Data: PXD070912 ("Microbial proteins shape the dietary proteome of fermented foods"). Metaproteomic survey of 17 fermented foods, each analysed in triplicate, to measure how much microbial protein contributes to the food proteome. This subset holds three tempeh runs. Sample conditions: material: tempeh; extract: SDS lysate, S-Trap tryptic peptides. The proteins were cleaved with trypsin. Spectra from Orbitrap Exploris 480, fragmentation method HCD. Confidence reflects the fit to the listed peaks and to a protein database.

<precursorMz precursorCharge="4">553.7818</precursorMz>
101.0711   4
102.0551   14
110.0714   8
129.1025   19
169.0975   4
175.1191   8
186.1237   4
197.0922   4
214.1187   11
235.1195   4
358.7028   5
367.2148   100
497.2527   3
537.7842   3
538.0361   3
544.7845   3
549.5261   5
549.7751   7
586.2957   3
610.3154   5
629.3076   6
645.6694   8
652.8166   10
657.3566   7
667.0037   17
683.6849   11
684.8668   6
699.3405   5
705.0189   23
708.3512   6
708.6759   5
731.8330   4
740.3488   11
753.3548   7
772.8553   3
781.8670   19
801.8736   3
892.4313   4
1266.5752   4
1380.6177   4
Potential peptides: {"VNLERPM[+15.9949]HLEEDPHAPRR": 0.90}
Modifications: oxidation on M7; Chemical formula: C93H150N32O29S; Calculated mass: 2211.0967 Da; Precursor mass error: +0.6 ppm; Explained intensity: 67%; Backbone bonds with an ion: 7 of 17; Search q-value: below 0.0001
Peak assignments: {"175.1191": "y1", "367.2148": "y6²⁺", "610.3154": "y10²⁺", "586.2957": "y14³⁺", "629.3076": "y15³⁺", "667.0037": "y16³⁺", "705.0189": "y17³⁺", "214.1187": "b2", "497.2527": "b8²⁺", "740.3488": "b12²⁺", "358.7028": "y6-NH3²⁺", "197.0922": "b2-NH3", "544.7845": "b9-H2O²⁺", "731.8330": "b12-NH3²⁺", "186.1237": "a2", "537.7842": "prec-CH4SO⁴⁺", "549.5261": "prec-NH3⁴⁺", "169.0975": "int. AP", "235.1195": "int. PH", "102.0551": "imm(E)", "110.0714": "imm(H)", "538.0361": "prec-CH4SO⁴⁺ 13C", "549.7751": "prec-NH3⁴⁺ 13C"}